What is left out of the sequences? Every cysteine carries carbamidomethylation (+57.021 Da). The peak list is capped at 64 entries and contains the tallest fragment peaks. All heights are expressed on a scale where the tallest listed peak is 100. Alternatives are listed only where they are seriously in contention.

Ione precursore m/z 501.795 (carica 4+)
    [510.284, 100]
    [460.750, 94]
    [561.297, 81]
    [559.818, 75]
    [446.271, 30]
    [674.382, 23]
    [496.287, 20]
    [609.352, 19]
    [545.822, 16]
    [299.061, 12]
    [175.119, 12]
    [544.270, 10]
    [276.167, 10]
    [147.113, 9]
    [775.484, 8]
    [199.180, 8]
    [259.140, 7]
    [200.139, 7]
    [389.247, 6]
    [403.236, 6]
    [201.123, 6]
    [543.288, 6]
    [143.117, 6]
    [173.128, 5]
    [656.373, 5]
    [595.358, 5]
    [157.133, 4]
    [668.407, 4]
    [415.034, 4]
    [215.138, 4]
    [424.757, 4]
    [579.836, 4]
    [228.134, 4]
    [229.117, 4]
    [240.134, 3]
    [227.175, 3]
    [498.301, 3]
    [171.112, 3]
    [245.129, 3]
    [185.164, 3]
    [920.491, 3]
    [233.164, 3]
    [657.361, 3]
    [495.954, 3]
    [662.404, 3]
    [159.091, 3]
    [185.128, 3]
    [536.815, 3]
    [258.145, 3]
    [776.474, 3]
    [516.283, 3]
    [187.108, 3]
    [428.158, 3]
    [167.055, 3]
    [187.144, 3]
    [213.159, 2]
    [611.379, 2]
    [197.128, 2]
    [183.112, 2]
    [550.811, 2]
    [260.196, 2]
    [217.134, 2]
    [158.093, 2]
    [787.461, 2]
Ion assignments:
y1	175.119
y2	276.167
y3	389.247
y4	446.271
y5	561.297
y6	674.382
y7	787.461
b4	498.301
b6	668.407
b7++	403.236
b8	920.491
b8++	460.750
b9++	510.284
b10++	559.818
b11++	609.352
y1-NH3	158.093
y2-NH3	259.140
y5-H2O	543.288
y5-NH3	544.270
y6-H2O	656.373
y6-NH3	657.361
b10-H2O++	550.811
int(LG-CO)	143.117
int(LG)	171.112
int(LV-CO)	185.164
int(IT-CO)	187.144
int(IT-H2O)	197.128
int(LL-CO)	199.180
int(VE-CO)	201.123
int(LV)	213.159
int(IT)	215.138
int(LL)	227.175
int(VE)	229.117
Shortlist: {"RLVELGHDVVVLLDGITR": "99%"}
Modified residues: none
Chemical formula: C89H154N26O26
Monoisotopic mass: 2003.1528 Da
Measured neutral mass: 2003.151 Da

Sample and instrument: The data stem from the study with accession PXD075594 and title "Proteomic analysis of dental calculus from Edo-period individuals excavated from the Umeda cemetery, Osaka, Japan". Sample conditions: organism: Homo sapiens; material: dental calculus (archaeological). Enzymatic digestion was performed using trypsin. Instrument = Q Exactive Plus; fragmentation = HCD.